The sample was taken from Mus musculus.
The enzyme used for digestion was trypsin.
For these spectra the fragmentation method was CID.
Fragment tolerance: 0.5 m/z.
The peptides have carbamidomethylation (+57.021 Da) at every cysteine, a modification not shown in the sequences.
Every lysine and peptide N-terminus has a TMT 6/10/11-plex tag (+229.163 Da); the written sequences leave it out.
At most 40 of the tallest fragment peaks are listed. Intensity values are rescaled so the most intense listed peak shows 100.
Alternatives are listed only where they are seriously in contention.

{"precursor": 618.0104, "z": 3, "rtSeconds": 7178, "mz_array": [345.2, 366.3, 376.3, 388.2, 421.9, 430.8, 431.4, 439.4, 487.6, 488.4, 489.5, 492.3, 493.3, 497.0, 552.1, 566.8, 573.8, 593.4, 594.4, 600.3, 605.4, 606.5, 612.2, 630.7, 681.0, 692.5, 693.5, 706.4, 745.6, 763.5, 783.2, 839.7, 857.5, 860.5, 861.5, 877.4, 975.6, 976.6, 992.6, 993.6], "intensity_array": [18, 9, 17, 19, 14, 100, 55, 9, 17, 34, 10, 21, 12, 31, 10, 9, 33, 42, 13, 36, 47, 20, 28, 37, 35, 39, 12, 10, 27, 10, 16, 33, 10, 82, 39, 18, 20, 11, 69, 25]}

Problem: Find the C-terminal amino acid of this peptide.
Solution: R, arginine.

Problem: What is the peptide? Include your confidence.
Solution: {"LYVSGQDPGLTFGIR": 0.99}

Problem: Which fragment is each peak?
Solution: 345.2: y3, 421.9: y8-H2O++, 430.8: y8++, 488.4: y9++, 492.3: y4, 497.0: b7++, 573.8: b9++, 593.4: y5, 594.4: y5 isotope, 605.4: b3, 606.5: b3 isotope, 612.2: precursor-H2O+++, 630.7: b10++, 681.0: b11++, 692.5: b4, 693.5: b4 isotope, 706.4: y6, 745.6: b12-H2O++, 763.5: y7, 783.2: b13++, 839.7: b14++, 860.5: y8, 861.5: y8 isotope, 877.4: b6, 975.6: y9, 976.6: y9 isotope, 992.6: b7, 993.6: b7 isotope

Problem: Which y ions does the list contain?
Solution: y3, y4, y5, y6, y7, y8 and y9.

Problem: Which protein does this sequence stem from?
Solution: Env polypeptide (Q61975), residues 49 to 63.

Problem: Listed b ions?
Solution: b3, b4, b6, b7, b9, b10, b11, b13 and b14.

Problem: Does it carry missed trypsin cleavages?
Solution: None present.